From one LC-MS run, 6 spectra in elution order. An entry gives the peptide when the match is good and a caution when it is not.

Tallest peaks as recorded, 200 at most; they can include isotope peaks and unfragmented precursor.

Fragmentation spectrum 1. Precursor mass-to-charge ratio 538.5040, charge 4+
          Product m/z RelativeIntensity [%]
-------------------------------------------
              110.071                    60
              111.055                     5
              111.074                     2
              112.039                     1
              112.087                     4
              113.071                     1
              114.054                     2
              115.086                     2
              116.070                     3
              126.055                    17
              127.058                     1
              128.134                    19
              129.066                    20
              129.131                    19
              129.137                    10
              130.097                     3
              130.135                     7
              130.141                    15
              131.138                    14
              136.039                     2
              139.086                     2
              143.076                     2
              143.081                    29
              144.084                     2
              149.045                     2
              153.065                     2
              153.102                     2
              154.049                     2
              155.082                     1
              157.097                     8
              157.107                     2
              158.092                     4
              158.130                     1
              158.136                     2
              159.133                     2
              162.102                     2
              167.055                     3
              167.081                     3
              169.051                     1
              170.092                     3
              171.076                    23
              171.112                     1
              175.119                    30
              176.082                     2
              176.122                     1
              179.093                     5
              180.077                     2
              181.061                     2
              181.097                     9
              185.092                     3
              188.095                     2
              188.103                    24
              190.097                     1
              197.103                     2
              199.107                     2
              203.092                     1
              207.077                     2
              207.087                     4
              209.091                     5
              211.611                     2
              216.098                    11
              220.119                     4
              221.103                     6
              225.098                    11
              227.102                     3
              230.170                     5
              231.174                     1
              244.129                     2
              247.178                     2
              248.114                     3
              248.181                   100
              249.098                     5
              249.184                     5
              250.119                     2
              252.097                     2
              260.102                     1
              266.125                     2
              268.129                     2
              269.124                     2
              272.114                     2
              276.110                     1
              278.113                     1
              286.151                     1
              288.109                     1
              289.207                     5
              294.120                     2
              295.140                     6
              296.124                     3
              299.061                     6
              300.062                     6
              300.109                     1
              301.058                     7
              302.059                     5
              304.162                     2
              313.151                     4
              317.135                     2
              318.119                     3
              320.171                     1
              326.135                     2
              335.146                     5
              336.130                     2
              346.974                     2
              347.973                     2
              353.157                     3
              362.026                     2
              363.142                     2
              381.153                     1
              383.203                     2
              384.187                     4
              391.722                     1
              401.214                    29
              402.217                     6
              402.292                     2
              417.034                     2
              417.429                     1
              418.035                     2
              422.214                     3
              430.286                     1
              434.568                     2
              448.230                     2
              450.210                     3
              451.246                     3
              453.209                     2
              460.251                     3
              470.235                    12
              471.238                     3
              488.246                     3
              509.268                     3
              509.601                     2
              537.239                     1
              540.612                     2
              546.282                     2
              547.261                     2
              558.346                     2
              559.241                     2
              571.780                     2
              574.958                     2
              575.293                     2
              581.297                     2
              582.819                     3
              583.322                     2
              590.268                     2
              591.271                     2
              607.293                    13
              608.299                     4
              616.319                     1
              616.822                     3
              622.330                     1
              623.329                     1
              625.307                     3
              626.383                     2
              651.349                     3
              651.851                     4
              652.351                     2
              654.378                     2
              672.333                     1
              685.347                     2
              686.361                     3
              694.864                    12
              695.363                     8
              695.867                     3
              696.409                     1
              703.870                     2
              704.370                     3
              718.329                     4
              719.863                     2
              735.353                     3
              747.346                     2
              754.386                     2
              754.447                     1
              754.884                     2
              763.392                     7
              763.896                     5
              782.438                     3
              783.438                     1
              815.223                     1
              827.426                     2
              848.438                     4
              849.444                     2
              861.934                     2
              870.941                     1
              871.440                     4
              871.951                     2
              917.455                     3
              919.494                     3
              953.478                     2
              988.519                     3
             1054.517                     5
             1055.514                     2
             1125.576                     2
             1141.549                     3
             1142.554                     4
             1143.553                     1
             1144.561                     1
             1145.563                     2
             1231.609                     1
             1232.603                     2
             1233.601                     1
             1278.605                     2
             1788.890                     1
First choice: (+229.16)-NTPSQHSHSIQHS(+79.97)PER, 85%
Ion assignments: 110.07 Imm-H, 111.07 Imm-H isotope, 112.09 Imm-R-NH3, 128.13 tag reporter, 129.13 tag reporter, 129.14 tag reporter, 130.14 tag reporter, 130.14 tag reporter, 131.14 tag reporter, 157.11 y_1-H2O, 158.09 y_1-NH3, 175.12 y_1, 176.12 y_1 isotope, 230.17 intact tag, 231.17 intact tag isotope, 286.15 y_2-H2O, 295.14 int PSQ-H2O, 304.16 y_2, 313.15 int PSQ, 335.15 int SQH-H2O, 353.16 int SQH, 383.20 y_3-H2O, 384.19 y_3-NH3, 401.21 y_3, 402.22 y_3 isotope, 450.21 int PSQH, 470.24 y_4-H3PO4, 471.24 y_4-H3PO4 isotope, 537.24 int PSQHS, 607.29 y_5-H3PO4, 608.30 y_5-H3PO4 isotope, 735.35 y_6-H3PO4, 848.44 y_7-H3PO4, 849.44 y_7-H3PO4 isotope

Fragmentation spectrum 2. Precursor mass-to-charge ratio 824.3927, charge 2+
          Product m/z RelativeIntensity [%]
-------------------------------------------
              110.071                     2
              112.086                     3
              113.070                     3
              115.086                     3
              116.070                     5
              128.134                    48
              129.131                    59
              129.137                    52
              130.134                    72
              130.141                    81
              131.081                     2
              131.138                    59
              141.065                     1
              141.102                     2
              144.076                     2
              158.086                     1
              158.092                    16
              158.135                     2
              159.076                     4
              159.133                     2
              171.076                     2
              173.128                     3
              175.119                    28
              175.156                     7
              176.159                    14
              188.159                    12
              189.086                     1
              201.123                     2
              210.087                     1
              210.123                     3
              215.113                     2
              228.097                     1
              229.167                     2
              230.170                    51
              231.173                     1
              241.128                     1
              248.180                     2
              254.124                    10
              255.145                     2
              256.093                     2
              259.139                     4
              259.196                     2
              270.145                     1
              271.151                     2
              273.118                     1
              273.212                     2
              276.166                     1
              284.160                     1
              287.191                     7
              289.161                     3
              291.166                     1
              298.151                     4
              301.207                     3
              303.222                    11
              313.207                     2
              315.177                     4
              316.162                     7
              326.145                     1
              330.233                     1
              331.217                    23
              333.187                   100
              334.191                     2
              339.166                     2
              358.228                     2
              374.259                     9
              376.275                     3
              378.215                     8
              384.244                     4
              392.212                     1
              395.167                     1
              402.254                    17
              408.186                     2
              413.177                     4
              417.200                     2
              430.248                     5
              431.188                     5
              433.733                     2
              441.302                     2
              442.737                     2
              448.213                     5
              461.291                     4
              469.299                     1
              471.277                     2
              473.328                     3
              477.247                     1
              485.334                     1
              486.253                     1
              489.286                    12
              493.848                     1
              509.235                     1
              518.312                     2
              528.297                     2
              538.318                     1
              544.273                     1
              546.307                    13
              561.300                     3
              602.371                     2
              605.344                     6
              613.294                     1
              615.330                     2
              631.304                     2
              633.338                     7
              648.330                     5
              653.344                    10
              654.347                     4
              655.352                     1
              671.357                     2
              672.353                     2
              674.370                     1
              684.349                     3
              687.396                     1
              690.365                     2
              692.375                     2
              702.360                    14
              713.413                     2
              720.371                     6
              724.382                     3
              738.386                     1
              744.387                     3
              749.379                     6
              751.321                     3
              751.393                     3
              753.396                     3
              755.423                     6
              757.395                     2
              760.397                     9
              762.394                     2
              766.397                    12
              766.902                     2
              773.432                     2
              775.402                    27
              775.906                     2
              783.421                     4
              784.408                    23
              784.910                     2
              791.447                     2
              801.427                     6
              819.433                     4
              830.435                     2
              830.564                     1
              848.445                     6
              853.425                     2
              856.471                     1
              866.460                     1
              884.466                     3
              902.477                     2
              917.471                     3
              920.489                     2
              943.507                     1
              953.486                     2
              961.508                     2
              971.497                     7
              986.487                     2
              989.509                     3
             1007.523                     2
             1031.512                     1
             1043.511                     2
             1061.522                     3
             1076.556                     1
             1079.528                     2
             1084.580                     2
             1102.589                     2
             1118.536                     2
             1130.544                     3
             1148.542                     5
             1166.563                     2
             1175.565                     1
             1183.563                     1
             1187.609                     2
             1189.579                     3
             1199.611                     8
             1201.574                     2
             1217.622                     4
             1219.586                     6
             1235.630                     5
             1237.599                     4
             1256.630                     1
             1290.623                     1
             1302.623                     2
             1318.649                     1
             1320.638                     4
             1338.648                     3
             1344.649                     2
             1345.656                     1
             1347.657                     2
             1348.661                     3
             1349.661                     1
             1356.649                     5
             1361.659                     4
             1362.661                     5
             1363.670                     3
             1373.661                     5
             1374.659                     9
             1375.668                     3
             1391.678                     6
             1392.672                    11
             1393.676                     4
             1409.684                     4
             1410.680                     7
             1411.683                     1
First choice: (+229.16)-TASGSS(+79.97)VTSLDGTR, 95%
Ion assignments: 112.09 Imm-R-NH3, 128.13 tag reporter, 129.13 tag reporter, 129.14 tag reporter, 130.13 tag reporter, 130.14 tag reporter, 131.08 int AS-CO, 131.14 tag reporter, 141.07 int AS-H2O, 158.09 y_1-NH3, 159.08 int AS, 171.08 int TS-H2O, 173.13 int VT-CO, 175.12 y_1, 189.09 int TS, 201.12 int VT, 230.17 intact tag, 231.17 intact tag isotope, 259.14 y_2-NH3, 276.17 y_2, 303.22 a_1, 315.18 y_3-H2O, 316.16 y_3-NH3, 331.22 b_1, 333.19 y_3, 334.19 y_3 isotope, 374.26 a_2, 384.24 b_2-H2O, 402.25 b_2, 417.20 int TSLD, 431.19 y_4-NH3, 448.21 y_4, 461.29 a_3, 471.28 b_3-H2O, 489.29 b_3, 518.31 a_4, 528.30 b_4-H2O, 544.27 y_5-NH3, 546.31 b_4, 561.30 y_5, 605.34 a_5, 615.33 b_5-H2O, 631.30 y_6-NH3, 633.34 b_5, 648.33 y_6, 702.36 b_6-H3PO4, 749.38 y_7, 775.40 precursor-H3PO4^2+, 775.91 precursor-H3PO4^2+ isotope, 801.43 b_7-H3PO4, 830.44 y_8-H2O, 848.45 y_8, 902.48 b_8-H3PO4, 917.47 y_9-H3PO4, 989.51 b_9-H3PO4, 1061.52 y_11-H3PO4, 1102.59 b_10-H3PO4, 1148.54 y_12-H3PO4, 1217.62 b_11-H3PO4, 1219.59 y_13-H3PO4

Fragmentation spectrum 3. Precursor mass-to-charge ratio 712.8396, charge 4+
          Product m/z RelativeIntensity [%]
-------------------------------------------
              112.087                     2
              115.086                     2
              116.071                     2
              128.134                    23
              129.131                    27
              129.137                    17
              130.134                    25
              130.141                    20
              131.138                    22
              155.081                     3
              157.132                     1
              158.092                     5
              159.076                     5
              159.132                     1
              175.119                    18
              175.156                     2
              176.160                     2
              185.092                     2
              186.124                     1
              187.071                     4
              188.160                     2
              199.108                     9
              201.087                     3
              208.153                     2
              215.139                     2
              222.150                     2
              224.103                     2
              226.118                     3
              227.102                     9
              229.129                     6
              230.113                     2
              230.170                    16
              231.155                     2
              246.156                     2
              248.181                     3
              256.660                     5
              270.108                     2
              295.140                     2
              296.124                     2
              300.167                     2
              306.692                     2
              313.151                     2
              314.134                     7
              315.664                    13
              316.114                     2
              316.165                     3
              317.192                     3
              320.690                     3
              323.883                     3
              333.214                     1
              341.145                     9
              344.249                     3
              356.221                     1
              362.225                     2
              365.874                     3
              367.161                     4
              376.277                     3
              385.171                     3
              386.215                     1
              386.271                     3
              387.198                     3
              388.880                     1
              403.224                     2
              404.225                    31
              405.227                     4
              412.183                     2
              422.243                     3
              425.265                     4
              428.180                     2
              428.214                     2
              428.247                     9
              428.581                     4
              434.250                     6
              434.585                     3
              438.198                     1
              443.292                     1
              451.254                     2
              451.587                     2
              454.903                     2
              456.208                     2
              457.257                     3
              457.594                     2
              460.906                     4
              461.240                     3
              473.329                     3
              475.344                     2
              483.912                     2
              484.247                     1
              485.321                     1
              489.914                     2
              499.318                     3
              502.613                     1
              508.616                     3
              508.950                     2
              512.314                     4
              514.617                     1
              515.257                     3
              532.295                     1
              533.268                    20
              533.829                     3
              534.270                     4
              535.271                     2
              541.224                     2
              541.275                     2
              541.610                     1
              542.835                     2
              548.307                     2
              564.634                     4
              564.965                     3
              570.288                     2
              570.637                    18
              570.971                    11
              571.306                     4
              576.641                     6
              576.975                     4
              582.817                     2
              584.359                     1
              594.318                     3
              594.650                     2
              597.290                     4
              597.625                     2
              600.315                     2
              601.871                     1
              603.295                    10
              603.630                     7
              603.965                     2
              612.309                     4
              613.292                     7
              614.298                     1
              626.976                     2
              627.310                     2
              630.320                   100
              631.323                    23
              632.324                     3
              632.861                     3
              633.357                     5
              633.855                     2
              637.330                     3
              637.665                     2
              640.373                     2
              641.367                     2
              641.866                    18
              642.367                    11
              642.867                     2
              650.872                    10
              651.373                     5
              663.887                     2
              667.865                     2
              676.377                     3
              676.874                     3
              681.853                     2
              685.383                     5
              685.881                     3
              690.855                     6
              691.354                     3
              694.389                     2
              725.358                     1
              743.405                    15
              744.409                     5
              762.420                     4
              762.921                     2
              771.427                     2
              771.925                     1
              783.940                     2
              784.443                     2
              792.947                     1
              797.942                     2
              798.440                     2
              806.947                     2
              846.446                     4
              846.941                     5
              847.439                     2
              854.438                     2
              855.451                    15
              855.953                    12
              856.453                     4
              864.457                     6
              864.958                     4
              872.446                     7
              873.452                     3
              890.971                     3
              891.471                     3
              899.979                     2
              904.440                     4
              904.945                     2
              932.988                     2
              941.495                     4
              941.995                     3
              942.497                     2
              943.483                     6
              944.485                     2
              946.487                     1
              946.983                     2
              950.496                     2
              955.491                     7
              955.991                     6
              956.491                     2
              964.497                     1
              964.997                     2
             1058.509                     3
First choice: (+229.16)-RGS(+79.97)QK(+229.16)STDS(+79.97)PGADAELPESAAR, 80% / (+229.16)-RGS(+79.97)QK(+229.16)ST(+79.97)DSPGADAELPESAAR, 15%
Positional isomers that this scan does not fully resolve.
Ion assignments, assuming the first: 112.09 Imm-R-NH3, 128.13 tag reporter, 129.13 tag reporter, 129.14 tag reporter, 130.13 tag reporter, 130.14 tag reporter, 131.14 tag reporter, 155.08 int PG, 158.09 y_1-NH3, 159.08 int SA, 175.12 y_1, 187.07 int AD, 199.11 int PE-CO, 201.09 int AE, 222.15 b_2^2+, 226.12 int PGA, 227.10 int PE, 229.13 y_2-NH3, 230.11 int SAA, 230.17 intact tag, 246.16 y_2, 256.66 b_3-H3PO4^2+, 296.12 int PES-H2O, 300.17 y_3-NH3, 314.13 int PES, 315.66 y_6^2+, 316.11 int DAE, 316.17 y_6^2+ isotope, 317.19 y_3, 320.69 b_4-H3PO4^2+, 341.15 int PGAD, 365.87 b_5^3+, 385.17 int PESA, 386.22 y_4-H2O, 386.27 b_1, 387.20 y_4-NH3, 404.23 y_4, 405.23 y_4 isotope, 412.18 int PGADA, 428.21 y_8-NH3^2+, 443.29 b_2, 456.21 int PESAA, 499.32 b_5-H3PO4^2+, 512.31 b_3-H3PO4, 515.26 y_5-H2O, 533.27 y_5, 534.27 y_5 isotope, 535.27 y_5 2nd isotope, 541.22 int PGADAE, 542.84 b_6-H3PO4^2+, 548.31 b_5^2+, 582.82 b_6-H2O^2+, 612.31 y_6-H2O, 613.29 y_6-NH3, 614.30 y_6-NH3 isotope, 630.32 y_6, 631.32 y_6 isotope, 632.32 y_6 2nd isotope, 640.37 b_4-H3PO4, 650.87 b_8-H3PO4^2+, 651.37 b_8-H3PO4^2+ isotope, 690.86 b_8-H2O^2+, 691.35 b_8-H2O^2+ isotope, 743.41 y_7, 744.41 y_7 isotope, 854.44 y_8-H2O, 872.45 y_8, 873.45 y_8 isotope, 904.44 b_13-H3PO4^2+, 904.95 b_13-H3PO4^2+ isotope, 943.48 y_9, 944.49 y_9 isotope, 1058.51 y_10

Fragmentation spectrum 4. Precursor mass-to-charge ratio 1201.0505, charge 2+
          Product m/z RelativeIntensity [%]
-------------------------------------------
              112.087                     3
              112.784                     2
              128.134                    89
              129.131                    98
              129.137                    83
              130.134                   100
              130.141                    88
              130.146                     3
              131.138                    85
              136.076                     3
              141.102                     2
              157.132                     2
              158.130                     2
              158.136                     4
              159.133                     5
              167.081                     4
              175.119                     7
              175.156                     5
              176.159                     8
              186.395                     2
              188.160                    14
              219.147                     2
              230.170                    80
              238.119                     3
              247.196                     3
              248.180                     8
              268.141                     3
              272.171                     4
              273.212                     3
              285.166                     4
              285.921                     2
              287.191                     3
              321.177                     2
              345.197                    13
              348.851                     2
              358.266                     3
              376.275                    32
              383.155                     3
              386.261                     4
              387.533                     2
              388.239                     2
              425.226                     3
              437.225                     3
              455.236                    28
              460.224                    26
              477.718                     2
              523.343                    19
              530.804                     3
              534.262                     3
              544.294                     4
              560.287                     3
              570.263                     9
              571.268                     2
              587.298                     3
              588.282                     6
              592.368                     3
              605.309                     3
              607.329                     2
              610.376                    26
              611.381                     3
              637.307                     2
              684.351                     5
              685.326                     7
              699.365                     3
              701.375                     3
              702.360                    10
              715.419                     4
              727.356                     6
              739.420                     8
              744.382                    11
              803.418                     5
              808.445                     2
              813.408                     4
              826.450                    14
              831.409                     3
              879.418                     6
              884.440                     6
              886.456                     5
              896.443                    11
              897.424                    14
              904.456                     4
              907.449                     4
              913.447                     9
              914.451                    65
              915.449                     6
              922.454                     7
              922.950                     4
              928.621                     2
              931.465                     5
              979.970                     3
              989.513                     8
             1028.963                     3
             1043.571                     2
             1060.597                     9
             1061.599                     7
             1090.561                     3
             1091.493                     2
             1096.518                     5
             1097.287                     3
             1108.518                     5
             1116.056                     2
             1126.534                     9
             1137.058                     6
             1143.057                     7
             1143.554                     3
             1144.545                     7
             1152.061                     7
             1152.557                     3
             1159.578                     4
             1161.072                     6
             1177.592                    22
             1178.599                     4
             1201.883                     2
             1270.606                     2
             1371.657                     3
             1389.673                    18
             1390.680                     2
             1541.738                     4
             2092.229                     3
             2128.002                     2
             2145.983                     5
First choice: (+229.16)-DDQRST(+79.97)PDSTYSESFK(+229.16), 95%
Ion assignments: 112.09 Imm-R-NH3, 128.13 tag reporter, 129.13 tag reporter, 129.14 tag reporter, 130.13 tag reporter, 130.14 tag reporter, 130.15 tag reporter, 131.14 tag reporter, 136.08 Imm-Y, 230.17 intact tag, 285.17 int QR, 345.20 b_1, 358.27 y_1-H2O, 376.28 y_1, 460.22 b_2, 523.34 y_2, 560.29 a_3, 588.28 b_3, 592.37 y_3-H2O, 610.38 y_3, 611.38 y_3 isotope, 727.36 b_4-NH3, 739.42 y_4, 744.38 b_4, 803.42 a_5, 808.45 y_5-H2O, 813.41 b_5-H2O, 826.45 y_5, 831.41 b_5, 914.45 b_6-H3PO4, 915.45 b_6-H3PO4 isotope, 922.45 y_14-H3PO4^2+, 922.95 y_14-H3PO4^2+ isotope, 979.97 y_15-H3PO4^2+, 989.51 y_6, 1028.96 y_15^2+, 1090.56 y_7, 1126.53 b_8-H3PO4, 1152.06 precursor-H3PO4^2+, 1152.56 precursor-H3PO4^2+ isotope, 1159.58 y_8-H2O, 1177.59 y_8, 1178.60 y_8 isotope, 1371.66 y_10-H2O, 1389.67 y_10, 1390.68 y_10 isotope

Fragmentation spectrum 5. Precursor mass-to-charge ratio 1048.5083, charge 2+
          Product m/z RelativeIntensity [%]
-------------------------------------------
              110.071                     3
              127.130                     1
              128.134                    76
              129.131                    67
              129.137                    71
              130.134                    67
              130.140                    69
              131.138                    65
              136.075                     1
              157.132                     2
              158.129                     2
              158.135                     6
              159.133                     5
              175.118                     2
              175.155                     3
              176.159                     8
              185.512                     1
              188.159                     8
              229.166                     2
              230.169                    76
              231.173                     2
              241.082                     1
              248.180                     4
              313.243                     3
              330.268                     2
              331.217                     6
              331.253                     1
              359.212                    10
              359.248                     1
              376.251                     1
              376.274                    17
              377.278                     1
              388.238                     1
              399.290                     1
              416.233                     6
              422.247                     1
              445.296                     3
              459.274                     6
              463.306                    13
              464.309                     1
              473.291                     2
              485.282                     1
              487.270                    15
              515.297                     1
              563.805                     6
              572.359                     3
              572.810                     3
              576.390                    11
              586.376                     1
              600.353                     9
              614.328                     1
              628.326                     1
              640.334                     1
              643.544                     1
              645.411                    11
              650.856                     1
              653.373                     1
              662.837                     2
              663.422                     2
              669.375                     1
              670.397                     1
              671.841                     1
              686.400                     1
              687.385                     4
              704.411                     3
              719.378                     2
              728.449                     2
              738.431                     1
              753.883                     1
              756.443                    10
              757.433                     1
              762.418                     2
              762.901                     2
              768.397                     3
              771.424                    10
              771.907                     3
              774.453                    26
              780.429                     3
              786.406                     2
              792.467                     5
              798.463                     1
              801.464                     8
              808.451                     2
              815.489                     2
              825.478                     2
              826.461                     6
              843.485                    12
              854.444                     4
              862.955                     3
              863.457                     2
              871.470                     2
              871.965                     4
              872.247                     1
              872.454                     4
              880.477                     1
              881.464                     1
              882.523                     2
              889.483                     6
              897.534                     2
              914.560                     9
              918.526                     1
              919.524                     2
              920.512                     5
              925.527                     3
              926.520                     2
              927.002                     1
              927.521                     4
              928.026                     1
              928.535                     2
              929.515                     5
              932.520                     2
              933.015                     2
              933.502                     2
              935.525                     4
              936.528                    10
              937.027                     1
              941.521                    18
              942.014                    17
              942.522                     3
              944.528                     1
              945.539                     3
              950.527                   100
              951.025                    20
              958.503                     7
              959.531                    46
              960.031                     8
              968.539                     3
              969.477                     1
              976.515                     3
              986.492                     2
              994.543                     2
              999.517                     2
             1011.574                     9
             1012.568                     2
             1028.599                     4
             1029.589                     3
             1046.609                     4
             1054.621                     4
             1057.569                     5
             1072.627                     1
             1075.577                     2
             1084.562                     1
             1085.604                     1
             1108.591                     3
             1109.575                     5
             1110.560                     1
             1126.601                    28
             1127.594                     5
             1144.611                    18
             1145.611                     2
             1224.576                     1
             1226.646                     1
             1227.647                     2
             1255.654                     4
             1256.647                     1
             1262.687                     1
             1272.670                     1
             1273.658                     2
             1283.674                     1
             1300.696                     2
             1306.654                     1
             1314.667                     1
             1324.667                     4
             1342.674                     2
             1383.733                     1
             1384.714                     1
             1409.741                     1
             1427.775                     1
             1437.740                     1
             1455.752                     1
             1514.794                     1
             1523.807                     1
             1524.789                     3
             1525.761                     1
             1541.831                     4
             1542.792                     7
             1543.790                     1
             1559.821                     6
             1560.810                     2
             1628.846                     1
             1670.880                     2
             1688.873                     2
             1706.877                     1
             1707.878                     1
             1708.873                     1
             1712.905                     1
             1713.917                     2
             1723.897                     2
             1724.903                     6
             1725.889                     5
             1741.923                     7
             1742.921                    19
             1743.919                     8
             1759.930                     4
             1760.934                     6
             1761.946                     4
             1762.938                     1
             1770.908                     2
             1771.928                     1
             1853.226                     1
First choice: (+229.16)-EGALSRVS(+79.97)DES(+79.97)LSK(+229.16), 98%
Ion assignments: 127.13 tag reporter, 128.13 tag reporter, 129.13 tag reporter, 129.14 tag reporter, 130.13 tag reporter, 130.14 tag reporter, 131.14 tag reporter, 230.17 intact tag, 231.17 intact tag isotope, 331.22 a_1, 359.21 b_1, 359.25 y_1-NH3, 376.27 y_1, 377.28 y_1 isotope, 388.24 a_2, 416.23 b_2, 445.30 y_2-H2O, 459.27 a_3, 463.31 y_2, 464.31 y_2 isotope, 487.27 b_3, 563.81 b_9-H3PO4^2+, 572.36 a_4, 576.39 y_3, 600.35 b_4, 628.33 b_10-H3PO4^2+, 645.41 y_4-H3PO4, 669.38 b_5-H2O, 687.39 b_5, 774.45 y_5-H3PO4, 815.49 a_6, 825.48 b_6-H2O, 826.46 b_6-NH3, 843.49 b_6, 889.48 y_6-H3PO4, 925.53 b_7-NH3, 999.52 precursor-H3PO4^2+, 1011.57 b_8-H3PO4, 1126.60 b_9-H3PO4, 1224.58 b_9, 1255.65 b_10-H3PO4, 1256.65 b_10-H3PO4 isotope

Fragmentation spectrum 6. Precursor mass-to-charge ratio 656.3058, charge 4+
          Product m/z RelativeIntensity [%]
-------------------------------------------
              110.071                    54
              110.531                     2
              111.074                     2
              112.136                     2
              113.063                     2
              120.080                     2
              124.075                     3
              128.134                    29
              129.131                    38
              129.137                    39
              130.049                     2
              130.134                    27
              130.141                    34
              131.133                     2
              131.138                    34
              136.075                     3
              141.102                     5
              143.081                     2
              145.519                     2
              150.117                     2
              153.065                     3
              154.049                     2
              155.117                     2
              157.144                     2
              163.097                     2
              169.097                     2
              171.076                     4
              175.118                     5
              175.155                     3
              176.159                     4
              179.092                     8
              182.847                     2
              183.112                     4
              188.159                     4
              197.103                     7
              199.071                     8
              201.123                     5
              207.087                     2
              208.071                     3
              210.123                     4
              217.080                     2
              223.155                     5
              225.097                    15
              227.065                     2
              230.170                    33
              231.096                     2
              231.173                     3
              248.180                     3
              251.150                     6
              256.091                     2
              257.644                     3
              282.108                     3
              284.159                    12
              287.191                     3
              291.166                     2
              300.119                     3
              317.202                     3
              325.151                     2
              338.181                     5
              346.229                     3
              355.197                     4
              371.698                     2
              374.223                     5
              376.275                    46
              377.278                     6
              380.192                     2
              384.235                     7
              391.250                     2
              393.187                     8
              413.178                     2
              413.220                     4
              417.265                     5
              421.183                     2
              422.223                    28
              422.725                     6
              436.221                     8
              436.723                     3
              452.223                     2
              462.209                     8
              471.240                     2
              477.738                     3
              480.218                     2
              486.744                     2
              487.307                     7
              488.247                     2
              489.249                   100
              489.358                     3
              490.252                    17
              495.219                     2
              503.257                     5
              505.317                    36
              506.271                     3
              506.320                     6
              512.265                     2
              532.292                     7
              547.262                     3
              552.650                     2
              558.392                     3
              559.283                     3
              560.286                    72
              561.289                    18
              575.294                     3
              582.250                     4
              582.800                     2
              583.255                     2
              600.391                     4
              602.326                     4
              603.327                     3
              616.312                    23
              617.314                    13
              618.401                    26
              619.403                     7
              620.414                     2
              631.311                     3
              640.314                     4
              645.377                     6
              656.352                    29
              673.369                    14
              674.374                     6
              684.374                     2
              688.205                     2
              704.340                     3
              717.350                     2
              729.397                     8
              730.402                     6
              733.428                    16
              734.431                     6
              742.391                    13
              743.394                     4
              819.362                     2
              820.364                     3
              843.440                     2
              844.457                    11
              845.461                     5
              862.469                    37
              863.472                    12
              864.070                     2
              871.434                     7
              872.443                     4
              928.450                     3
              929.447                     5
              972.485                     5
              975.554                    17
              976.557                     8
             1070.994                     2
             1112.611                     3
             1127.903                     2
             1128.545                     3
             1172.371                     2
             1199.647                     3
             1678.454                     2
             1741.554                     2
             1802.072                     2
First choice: (+229.16)-GSDALS(+79.97)ETSS(+79.97)VSHIEDLEK(+229.16), 70% / (+229.16)-GSDALS(+79.97)ETSSVS(+79.97)HIEDLEK(+229.16), 15% / (+229.16)-GSDALS(+79.97)ETS(+79.97)SVSHIEDLEK(+229.16), 10%
Positional isomers that this scan does not fully resolve.
Ion assignments, assuming the first: 110.07 Imm-H, 111.07 Imm-H isotope, 128.13 tag reporter, 129.13 tag reporter, 129.14 tag reporter, 130.13 tag reporter, 130.14 tag reporter, 131.13 tag reporter, 131.14 tag reporter, 197.10 int SH-CO, 207.09 int SH-H2O, 223.16 int HI-CO, 225.10 int SH, 230.17 intact tag, 231.10 int ET, 231.17 intact tag isotope, 251.15 int HI, 287.19 b_1, 338.18 int SHI, 346.23 a_2, 374.22 b_2, 376.28 y_1, 377.28 y_1 isotope, 380.19 int HIE, 471.24 b_3-H2O, 487.31 y_2-H2O, 489.25 b_3, 490.25 b_3 isotope, 495.22 int HIED, 505.32 y_2, 506.32 y_2 isotope, 532.29 a_4, 560.29 b_4, 561.29 b_4 isotope, 600.39 y_3-H2O, 618.40 y_3, 619.40 y_3 isotope, 645.38 a_5, 673.37 b_5, 674.37 b_5 isotope, 684.37 y_10-H3PO4^2+, 733.43 y_4, 734.43 y_4 isotope, 742.39 b_6-H3PO4, 743.39 b_6-H3PO4 isotope, 844.46 y_5-H2O, 845.46 y_5-H2O isotope, 862.47 y_5, 863.47 y_5 isotope, 871.43 b_7-H3PO4, 872.44 b_7-H3PO4 isotope, 972.49 b_8-H3PO4, 975.55 y_6, 976.56 y_6 isotope, 1112.61 y_7, 1199.65 y_8

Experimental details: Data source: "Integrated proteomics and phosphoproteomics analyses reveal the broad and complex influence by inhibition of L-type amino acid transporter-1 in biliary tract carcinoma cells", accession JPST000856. Biological source: Homo sapiens. Experimental condition: strain: KKU-213; material: biliary tract cancer cells; extract: IMAC phosphopeptide enrichment. Proteolysis was carried out with trypsin. Measurements were performed with Q Exactive as the instrument.